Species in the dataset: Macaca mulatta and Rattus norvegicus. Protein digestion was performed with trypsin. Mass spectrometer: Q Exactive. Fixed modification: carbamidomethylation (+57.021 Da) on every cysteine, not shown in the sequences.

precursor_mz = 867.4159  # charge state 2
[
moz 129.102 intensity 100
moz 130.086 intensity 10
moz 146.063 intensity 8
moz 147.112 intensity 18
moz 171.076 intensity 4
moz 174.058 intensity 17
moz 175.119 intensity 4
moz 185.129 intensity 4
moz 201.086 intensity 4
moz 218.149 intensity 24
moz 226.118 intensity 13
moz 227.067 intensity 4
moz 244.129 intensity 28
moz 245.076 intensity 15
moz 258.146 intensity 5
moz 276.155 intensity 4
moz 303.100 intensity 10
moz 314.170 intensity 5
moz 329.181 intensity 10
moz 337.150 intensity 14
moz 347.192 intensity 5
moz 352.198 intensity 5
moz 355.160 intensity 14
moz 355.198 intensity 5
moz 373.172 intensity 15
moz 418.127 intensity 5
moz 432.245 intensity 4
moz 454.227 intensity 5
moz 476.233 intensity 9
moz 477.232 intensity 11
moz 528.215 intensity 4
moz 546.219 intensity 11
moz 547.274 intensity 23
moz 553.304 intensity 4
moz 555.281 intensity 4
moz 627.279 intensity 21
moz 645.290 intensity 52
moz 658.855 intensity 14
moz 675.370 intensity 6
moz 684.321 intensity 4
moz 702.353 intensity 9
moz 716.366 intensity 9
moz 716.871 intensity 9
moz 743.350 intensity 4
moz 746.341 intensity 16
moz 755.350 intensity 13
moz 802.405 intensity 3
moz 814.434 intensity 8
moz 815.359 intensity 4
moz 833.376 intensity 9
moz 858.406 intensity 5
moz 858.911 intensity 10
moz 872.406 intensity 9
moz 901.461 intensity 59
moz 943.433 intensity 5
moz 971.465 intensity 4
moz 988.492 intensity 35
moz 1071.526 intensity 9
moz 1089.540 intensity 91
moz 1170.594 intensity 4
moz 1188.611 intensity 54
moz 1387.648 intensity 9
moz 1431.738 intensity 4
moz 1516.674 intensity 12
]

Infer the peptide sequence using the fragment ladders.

The precursor is at m/z 867.4159, its charge is 2+, and its neutral mass is 1732.817 Da.

In the y series, reading runs from the C-terminus and begins at water plus a proton (19.018):
y1 147.112: +128.094 = K
y2 218.149: +71.037 = A
y3 347.192: +129.043 = E
y4 476.233: +129.041 = E
y5 547.274: +71.041 = A
y6 675.370: +128.096 = K
y8 901.461: +226.091 = maybe E + P; order not shown
y9 988.492: +87.031 = S
y10 1089.540: +101.048 = T
y11 1188.611: +99.071 = V
y13 1431.738: +243.127 = maybe D + K, or R + S; order not shown
From: last y ion; to: whole peptide (MH+); difference: 302.09 = a gap of unknown composition

b series, N-terminal end first, starting from the mass of a proton (1.007):
b1 174.058: +173.051 = M with the terminal +42.01
b2 303.100: +129.042 = E
b3 418.127: +115.027 = D
b4 546.219: +128.092 = K
b5 645.290: +99.071 = V
b6 746.341: +101.051 = T
b7 833.376: +87.035 = S
b ion 1387.648: +554.272 = a gap of unknown composition
b ion 1516.674: +129.026 = E
Spacing between the final b ion and MH+ minus water: 199.14 = maybe A + K; order not shown

Sequence with mass gaps: [Acetyl]-MEDKVTS[226.091 Da]KAEEAK.

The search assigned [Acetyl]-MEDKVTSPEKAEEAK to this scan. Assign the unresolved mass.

The gap of 226.091 is PE, calculated 226.095.
The peptide's calculated mass is 1732.819 Da.

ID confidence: almost certain
Explained peaks: 147.112 y1, 218.149 y2, 347.192 y3, 476.233 y4, 547.274 y5, 675.370 y6, 901.461 y8, 988.492 y9, 1089.540 y10, 1188.611 y11, 658.855 y12^2, 1431.738 y13, 716.366 y13^2, 174.058 b1, 303.100 b2, 418.127 b3, 546.219 b4, 645.290 b5, 746.341 b6, 833.376 b7, 1387.648 b12, 1516.674 b13, 129.102 y1-18, 130.086 y1-17, 329.181 y3-18, 971.465 y9-17, 1071.526 y10-18, 1170.594 y11-18, 528.215 b4-18, 627.279 b5-18, 815.359 b7-18, 146.063 a1, 858.406 precursor-18^2, 858.911 precursor-17^2, 201.086 AE internal, 227.067 ED-18 internal, 244.129 DK internal, 245.076 ED internal, 258.146 EK internal, 355.160 EDK-18 internal, 355.198 PEK internal, 373.172 EDK internal, 684.321 PEKAEE internal, 716.871 y13^2+i